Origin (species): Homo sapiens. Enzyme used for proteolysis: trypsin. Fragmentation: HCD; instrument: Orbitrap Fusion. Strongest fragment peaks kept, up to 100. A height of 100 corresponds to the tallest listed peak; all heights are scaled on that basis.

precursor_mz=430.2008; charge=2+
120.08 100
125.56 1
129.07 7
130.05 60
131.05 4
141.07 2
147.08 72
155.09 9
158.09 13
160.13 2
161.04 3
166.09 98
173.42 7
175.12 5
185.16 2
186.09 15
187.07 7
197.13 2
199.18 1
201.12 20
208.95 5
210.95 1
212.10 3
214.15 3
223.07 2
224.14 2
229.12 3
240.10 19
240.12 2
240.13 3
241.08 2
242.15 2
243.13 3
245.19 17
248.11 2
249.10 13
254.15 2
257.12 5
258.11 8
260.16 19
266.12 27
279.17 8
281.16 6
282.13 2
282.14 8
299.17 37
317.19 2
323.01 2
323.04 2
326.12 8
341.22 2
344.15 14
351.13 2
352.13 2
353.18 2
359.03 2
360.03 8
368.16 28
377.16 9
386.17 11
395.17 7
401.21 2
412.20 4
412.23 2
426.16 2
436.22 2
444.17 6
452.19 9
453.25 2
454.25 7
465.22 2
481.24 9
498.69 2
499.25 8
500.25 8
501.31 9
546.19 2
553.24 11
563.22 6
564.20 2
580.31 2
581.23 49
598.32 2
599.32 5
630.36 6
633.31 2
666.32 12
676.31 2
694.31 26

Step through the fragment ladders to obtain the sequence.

Precursor at m/z 430.2008 and 2+, hence neutral mass 858.387 Da.

The b series goes from the N-terminus, and its starting value is a proton (1.007):
b2 266.12: +265.11 = a gap that fits H + Q (order open)
b3 395.17: +129.05 = E
b4 452.19: +57.02 = G
b5 581.23: +129.04 = E
b6 694.31: +113.08 = L/I
Whole peptide (MH+, less water) minus the last b ion: 147.07 = F

Putting the steps together: [gap 265.11]EGELF. This is not a full sequence. Each L may be isoleucine.

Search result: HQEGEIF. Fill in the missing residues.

The gap of 265.11 is HQ, calculated 265.117.
Calculated mass 858.387 Da; observed 858.387 Da.

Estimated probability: 0.95
Assignments: 166.09 y1 | 279.17 y2 | 266.12 b2 | 395.17 b3 | 452.19 b4 | 581.23 b5 | 694.31 b6 | 248.11 b2-H2O | 249.10 b2-NH3 | 377.16 b3-H2O | 563.22 b5-H2O | 564.20 b5-NH3 | 676.31 b6-H2O | 553.24 a5 | 666.32 a6 | 444.17 internal-QEGE | 120.08 imm F